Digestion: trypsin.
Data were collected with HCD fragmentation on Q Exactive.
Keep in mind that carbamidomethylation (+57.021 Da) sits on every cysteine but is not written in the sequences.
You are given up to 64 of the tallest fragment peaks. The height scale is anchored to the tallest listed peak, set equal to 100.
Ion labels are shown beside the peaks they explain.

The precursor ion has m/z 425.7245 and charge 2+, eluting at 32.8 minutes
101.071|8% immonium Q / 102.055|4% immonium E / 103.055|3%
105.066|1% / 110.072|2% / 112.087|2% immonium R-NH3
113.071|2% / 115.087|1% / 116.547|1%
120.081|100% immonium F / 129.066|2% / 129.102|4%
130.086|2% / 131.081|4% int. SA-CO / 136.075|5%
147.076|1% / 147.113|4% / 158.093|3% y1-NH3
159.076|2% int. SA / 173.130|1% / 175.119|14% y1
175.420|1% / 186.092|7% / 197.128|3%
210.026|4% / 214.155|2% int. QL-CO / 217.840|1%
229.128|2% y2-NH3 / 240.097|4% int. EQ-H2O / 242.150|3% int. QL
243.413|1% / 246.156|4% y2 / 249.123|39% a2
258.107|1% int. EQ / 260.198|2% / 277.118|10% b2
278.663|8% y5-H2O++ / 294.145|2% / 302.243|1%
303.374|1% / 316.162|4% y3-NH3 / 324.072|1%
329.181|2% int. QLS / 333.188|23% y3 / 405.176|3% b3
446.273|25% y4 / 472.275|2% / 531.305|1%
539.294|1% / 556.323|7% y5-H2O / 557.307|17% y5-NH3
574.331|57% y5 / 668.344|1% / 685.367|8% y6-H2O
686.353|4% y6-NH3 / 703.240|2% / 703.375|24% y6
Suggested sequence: FEQLSAR, almost certain
PTMs: none
Bonds covered: 6 of 6
Measured neutral mass: 849.434 Da